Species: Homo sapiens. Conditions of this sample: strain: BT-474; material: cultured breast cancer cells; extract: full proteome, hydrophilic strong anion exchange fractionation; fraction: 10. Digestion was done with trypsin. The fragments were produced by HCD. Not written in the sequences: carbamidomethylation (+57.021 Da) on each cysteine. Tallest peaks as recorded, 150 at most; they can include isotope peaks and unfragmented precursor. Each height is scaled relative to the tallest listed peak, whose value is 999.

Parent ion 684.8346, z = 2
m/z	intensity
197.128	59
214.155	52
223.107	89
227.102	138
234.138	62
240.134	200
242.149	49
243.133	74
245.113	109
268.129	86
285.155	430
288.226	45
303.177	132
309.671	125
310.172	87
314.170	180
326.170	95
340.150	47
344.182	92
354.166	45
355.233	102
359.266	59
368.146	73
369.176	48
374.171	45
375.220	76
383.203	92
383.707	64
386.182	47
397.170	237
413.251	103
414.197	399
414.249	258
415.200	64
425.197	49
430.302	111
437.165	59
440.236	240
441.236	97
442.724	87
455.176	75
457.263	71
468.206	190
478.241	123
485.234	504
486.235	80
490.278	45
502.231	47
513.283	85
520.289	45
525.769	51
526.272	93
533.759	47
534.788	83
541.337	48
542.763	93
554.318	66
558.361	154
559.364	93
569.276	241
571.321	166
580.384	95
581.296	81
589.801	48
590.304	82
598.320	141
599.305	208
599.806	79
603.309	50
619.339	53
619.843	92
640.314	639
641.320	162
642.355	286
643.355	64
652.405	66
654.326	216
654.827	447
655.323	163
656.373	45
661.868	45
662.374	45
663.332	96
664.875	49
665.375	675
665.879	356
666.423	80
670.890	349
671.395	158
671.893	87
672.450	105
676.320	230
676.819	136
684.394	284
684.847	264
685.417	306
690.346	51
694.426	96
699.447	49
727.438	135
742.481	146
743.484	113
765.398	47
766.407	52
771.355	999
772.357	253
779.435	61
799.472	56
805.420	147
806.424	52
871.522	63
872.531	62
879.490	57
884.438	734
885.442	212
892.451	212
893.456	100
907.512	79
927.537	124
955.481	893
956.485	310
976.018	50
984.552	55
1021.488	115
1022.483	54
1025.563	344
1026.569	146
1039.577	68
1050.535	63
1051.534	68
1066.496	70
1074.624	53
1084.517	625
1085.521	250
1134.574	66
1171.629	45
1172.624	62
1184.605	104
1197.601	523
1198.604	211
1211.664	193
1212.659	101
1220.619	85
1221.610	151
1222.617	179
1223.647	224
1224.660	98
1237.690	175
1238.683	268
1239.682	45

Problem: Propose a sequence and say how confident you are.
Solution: [+43.0058]-QLEALMAEHQR
Confidence: 99%

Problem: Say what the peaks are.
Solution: 771.355: y6, 955.481: y8, 884.438: y7, 640.314: y5, 1084.517: y9, 1197.601: y10, 485.234: b4, 285.155: b2, 414.197: b3, 956.485: y8 13C, 772.357: y6 13C, 1085.521: y9 13C, 569.276: y4, 440.236: y3, 397.170: b3-NH3, 676.320: prec-NH3++, 885.442: y7 13C, 1198.604: y10 13C, 599.305: y10++, 468.206: b4-NH3, 314.170: LEA internal, 641.320: y5 13C, 598.320: b5, 676.819: prec-NH3++ 13C, 303.177: y2, 478.241: y8++, 441.236: y3 13C, 542.763: y9++, 442.724: y7++, 268.129: b2-NH3, 590.304: y10-H2O++, 581.296: b5-NH3, 486.235: b4 13C, 599.806: y10++ 13C, 243.133: LE internal, 1066.496: b9, 415.200: b3 13C, 386.182: y6++

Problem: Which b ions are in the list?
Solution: b2, b3, b4, b5 and b9.

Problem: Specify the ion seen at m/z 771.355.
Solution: The identity of the m/z 771.355 peak is y6: the last 6 residues (MAEHQR), charge 1+.